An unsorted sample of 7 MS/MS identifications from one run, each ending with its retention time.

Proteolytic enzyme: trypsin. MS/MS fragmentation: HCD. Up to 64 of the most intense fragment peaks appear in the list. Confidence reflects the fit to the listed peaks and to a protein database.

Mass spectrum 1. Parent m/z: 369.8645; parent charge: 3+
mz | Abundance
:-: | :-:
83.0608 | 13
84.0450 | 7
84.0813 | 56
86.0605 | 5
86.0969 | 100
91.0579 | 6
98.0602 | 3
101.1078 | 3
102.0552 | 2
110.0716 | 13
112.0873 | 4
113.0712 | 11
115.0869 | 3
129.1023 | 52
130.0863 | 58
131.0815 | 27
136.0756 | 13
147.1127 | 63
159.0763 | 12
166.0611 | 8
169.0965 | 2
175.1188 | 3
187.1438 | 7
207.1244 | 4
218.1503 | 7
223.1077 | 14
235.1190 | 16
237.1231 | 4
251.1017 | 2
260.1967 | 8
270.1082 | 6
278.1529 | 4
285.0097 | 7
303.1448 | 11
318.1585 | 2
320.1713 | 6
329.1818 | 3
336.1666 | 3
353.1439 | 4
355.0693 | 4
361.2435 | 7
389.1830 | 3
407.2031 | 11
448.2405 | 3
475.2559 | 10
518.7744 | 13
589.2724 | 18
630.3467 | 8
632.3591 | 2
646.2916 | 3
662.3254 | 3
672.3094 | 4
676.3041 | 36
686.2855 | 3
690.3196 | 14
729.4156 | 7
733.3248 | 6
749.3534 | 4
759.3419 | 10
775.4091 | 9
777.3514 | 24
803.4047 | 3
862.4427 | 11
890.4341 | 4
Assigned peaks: 147.1127 [y1]; 260.1967 [y2]; 361.2435 [y3]; 630.3467 [y6]; 475.2559 [y8 2+]; 518.7744 [y9 2+]; 159.0763 [b2]; 129.1023 [y1-H2O]; 130.0863 [y1-NH3]; 131.0815 [a2]; 223.1077 [int SY-CO]; 251.1017 [int SY]; 270.1082 [int PGD]; 320.1713 [int YR]; 407.2031 [int SYR]; 84.0813 [Imm-K-NH3]; 86.0969 [Imm-L/I]; 101.1078 [Imm-K]; 112.0873 [Imm-R-NH3]; 136.0756 [Imm-Y]
Proposed sequence: ASYRPGDTIK, 99%
RT (min): 13.7

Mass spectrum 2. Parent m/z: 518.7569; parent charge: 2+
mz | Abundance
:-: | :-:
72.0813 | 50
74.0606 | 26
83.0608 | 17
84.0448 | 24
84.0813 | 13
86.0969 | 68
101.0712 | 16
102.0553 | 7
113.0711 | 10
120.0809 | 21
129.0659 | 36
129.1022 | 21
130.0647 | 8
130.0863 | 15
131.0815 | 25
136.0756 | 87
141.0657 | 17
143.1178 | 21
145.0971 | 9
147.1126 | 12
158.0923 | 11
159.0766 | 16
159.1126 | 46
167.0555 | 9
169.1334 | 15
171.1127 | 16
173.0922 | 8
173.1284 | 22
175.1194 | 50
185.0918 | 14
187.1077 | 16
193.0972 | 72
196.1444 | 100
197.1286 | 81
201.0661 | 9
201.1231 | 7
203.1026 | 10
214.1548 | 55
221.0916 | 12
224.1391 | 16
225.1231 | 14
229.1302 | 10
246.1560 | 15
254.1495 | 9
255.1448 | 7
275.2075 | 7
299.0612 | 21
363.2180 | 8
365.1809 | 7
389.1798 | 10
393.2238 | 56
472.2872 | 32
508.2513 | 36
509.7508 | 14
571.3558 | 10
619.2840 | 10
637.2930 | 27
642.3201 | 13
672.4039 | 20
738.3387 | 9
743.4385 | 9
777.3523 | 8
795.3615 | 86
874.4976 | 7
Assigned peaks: 175.1194 [y1]; 246.1560 [y2]; 393.2238 [y3]; 508.2513 [y4]; 637.2930 [y5]; 738.3387 [y6]; 795.3615 [y7]; 158.0923 [y1-NH3]; 229.1302 [y2-NH3]; 619.2840 [y5-H2O]; 777.3523 [y7-H2O]; 389.1798 [y7-H2O 2+]; 224.1391 [b2-H2O]; 225.1231 [b2-NH3]; 101.0712 [a1]; 214.1548 [a2]; 509.7508 [prec-H2O 2+]; 74.0606 [Imm-T]; 84.0448 [Imm-E-H2O]; 86.0969 [Imm-L/I]; 102.0553 [Imm-E]; 120.0809 [Imm-F]
Proposed sequence: QIGTEDFAR, 99%
RT (min): 17.0

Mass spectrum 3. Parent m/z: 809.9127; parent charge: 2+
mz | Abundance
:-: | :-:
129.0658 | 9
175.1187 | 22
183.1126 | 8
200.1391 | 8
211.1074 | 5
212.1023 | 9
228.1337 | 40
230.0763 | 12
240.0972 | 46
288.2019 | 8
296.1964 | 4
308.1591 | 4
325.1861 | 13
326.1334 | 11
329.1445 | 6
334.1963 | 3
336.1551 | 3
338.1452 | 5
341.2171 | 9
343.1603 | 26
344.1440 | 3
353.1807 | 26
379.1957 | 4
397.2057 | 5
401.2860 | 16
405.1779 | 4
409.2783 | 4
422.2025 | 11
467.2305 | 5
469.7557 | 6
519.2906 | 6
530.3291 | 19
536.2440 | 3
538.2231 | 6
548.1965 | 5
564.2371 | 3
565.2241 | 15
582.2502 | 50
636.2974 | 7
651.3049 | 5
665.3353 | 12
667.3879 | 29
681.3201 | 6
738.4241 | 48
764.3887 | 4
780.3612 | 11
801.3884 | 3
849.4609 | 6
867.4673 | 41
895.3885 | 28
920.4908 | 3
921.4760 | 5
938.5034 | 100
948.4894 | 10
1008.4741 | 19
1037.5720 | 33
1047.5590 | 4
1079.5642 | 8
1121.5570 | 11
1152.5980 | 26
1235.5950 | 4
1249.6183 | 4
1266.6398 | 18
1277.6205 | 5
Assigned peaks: 175.1187 [y1]; 288.2019 [y2]; 401.2860 [y3]; 530.3291 [y4]; 667.3879 [y5]; 738.4241 [y6]; 867.4673 [y7]; 938.5034 [y8]; 469.7557 [y8 2+]; 1037.5720 [y9]; 519.2906 [y9 2+]; 1152.5980 [y10]; 1266.6398 [y11]; 240.0972 [b2]; 353.1807 [b3]; 582.2502 [b5]; 681.3201 [b6]; 849.4609 [y7-H2O]; 920.4908 [y8-H2O]; 921.4760 [y8-NH3]; 1249.6183 [y11-NH3]; 336.1551 [b3-NH3]; 564.2371 [b5-H2O]; 565.2241 [b5-NH3]; 536.2440 [b10-H2O 2+]; 212.1023 [a2]; 325.1861 [a3]; 200.1391 [int LN-CO]; 228.1337 [int LN]; 230.0763 [int ND]; 329.1445 [int NDV]; 338.1452 [int EAH]; 343.1603 [int LND]
Proposed sequence: [-17.0265]-QQLNDVAEAHELLR, 99%
RT (min): 24.4

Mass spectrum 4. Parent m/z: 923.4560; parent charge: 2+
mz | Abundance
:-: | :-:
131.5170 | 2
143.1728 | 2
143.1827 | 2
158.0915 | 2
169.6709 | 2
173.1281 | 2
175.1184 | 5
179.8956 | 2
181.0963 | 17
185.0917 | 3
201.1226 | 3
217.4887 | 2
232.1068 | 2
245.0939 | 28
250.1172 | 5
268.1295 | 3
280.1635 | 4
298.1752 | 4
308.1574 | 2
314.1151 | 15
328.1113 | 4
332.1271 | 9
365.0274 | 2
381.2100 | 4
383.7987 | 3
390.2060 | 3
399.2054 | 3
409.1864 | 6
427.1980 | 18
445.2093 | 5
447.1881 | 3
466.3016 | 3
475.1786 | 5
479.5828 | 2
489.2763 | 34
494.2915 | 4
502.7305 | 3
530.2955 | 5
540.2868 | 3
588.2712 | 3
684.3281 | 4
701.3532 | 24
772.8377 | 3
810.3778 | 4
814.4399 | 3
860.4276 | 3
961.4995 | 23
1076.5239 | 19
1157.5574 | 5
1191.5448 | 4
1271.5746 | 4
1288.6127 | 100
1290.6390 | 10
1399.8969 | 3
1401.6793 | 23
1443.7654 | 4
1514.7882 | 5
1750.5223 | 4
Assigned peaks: 175.1184 [y1]; 390.2060 [y3]; 489.2763 [y4]; 701.3532 [y6]; 814.4399 [y7]; 961.4995 [y8]; 1076.5239 [y9]; 1191.5448 [y10]; 1288.6127 [y11]; 1401.6793 [y12]; 1514.7882 [y13]; 245.0939 [b2]; 332.1271 [b3]; 445.2093 [b4]; 158.0915 [y1-NH3]; 684.3281 [y6-NH3]; 1271.5746 [y11-NH3]; 181.0963 [b2-CH4SO]; 268.1295 [b3-CH4SO]; 314.1151 [b3-H2O]; 381.2100 [b4-CH4SO]; 427.1980 [b4-H2O]; 494.2915 [b5-CH4SO]; 540.2868 [b5-H2O]; 173.1281 [int SL-CO]; 185.0917 [int PS]; 201.1226 [int SL]; 280.1635 [int PSL-H2O]; 298.1752 [int PSL]; 328.1113 [int PDD]; 475.1786 [int PDDF]
Proposed sequence: M[+15.9949]PSLLPDDFIPDVNTR, 99%
RT (min): 29.1

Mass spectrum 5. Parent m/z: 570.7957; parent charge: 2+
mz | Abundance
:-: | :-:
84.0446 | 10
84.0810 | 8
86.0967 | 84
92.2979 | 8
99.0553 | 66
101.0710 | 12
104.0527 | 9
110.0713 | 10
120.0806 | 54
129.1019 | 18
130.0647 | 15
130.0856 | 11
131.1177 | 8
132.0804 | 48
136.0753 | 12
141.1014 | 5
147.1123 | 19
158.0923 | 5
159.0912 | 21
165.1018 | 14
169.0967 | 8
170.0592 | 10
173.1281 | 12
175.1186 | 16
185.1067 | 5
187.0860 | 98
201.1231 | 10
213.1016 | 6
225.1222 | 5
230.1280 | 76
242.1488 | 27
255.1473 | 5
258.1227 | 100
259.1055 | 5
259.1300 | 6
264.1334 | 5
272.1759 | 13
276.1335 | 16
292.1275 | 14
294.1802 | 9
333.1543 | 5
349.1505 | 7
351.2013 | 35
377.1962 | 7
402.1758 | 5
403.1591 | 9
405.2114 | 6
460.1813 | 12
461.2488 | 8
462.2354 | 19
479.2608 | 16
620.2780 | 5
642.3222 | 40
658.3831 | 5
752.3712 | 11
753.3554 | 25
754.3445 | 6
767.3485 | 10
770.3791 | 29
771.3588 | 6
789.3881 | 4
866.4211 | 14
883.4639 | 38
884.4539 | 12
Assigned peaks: 147.1123 [y1]; 294.1802 [y2]; 351.2013 [y3]; 479.2608 [y4]; 642.3222 [y5]; 770.3791 [y6]; 883.4639 [y7]; 258.1227 [b2]; 129.1019 [y1-H2O]; 130.0856 [y1-NH3]; 461.2488 [y4-H2O]; 462.2354 [y4-NH3]; 753.3554 [y6-NH3]; 230.1280 [a2]; 242.1488 [int IQ]; 264.1334 [int QY-CO]; 292.1275 [int QY]; 333.1543 [int QGF]; 349.1505 [int YQG]; 405.2114 [int IQY]; 84.0446 [Imm-Q-NH3]; 84.0810 [Imm-K-NH3]; 86.0967 [Imm-L/I]; 101.0710 [Imm-Q]; 120.0806 [Imm-F]; 136.0753 [Imm-Y]; 159.0912 [Imm-W]
Proposed sequence: AWIQYQGFK, 99%
RT (min): 23.7

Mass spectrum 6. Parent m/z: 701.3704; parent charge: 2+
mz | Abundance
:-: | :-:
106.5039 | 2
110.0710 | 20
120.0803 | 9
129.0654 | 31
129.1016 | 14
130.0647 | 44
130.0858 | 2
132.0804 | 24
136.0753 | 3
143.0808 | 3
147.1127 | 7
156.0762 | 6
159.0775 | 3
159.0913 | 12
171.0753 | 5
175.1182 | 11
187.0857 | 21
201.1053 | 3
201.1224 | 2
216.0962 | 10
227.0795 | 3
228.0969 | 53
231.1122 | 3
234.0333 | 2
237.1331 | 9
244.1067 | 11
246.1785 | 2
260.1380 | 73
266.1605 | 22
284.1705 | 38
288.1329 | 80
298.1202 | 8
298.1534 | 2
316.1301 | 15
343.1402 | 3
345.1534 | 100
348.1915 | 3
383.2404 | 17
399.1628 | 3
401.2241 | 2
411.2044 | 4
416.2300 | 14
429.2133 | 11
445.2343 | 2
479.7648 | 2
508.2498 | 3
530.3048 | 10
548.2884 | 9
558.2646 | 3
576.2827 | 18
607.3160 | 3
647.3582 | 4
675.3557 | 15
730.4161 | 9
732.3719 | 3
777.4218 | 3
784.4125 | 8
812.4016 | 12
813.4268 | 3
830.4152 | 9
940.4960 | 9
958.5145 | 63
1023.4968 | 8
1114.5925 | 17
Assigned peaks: 147.1127 [y1]; 284.1705 [y2]; 383.2404 [y3]; 530.3048 [y4]; 730.4161 [y6]; 958.5145 [y8]; 479.7648 [y8 2+]; 1114.5925 [y10]; 288.1329 [b2]; 345.1534 [b3]; 129.1016 [y1-H2O]; 130.0858 [y1-NH3]; 266.1605 [y2-H2O]; 940.4960 [y8-H2O]; 260.1380 [a2]; 201.1224 [int SL]; 237.1331 [int VH]; 244.1067 [int WG]; 298.1202 [int PMS-H2O]; 316.1301 [int PMS]; 348.1915 [int SLF]; 429.2133 [int PMSL]; 576.2827 [int PMSLF]; 110.0710 [Imm-H]; 120.0803 [Imm-F]; 159.0913 [Imm-W]
Proposed sequence: TWGVPMSLFVHK, 99%
RT (min): 28.2

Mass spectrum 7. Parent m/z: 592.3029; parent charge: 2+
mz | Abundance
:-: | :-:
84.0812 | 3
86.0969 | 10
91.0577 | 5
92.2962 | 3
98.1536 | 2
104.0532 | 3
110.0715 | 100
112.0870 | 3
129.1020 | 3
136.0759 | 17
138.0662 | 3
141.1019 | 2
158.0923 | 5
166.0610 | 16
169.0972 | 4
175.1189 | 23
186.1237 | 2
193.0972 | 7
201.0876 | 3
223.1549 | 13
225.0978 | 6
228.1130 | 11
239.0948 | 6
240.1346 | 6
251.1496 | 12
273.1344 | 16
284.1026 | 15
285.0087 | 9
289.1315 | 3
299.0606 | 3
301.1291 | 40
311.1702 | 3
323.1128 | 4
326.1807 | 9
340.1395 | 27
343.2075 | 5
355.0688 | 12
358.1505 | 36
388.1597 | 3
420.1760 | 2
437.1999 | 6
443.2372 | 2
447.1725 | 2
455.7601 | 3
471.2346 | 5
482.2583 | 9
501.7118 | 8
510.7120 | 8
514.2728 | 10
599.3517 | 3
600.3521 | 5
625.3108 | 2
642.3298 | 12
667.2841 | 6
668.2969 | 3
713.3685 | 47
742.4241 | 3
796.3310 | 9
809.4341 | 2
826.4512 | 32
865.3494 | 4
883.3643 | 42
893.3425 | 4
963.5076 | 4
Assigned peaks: 175.1189 [y1]; 343.2075 [y3]; 514.2728 [y5]; 642.3298 [y6]; 713.3685 [y7]; 826.4512 [y8]; 963.5076 [y9]; 482.2583 [y9 2+]; 358.1505 [b3]; 471.2346 [b4]; 158.0923 [y1-NH3]; 326.1807 [y3-NH3]; 340.1395 [b3-H2O]; 193.0972 [a2]; 443.2372 [a4]; 141.1019 [int PA-CO]; 169.0972 [int PA]; 223.1549 [int HL-CO]; 251.1496 [int HL]; 86.0969 [Imm-L/I]; 110.0715 [Imm-H]; 112.0870 [Imm-R-NH3]; 136.0759 [Imm-Y]
Proposed sequence: GYHLAQGNPAR, 99%
Likely interfering peptide: YHSETEMMR/2 at m/z 592.25, with 301.1291 [b2]; 388.1597 [b3]; 437.1999 [y3]; 667.2841 [y5]; 796.3310 [y6]; 883.3643 [y7]
RT (min): 13.6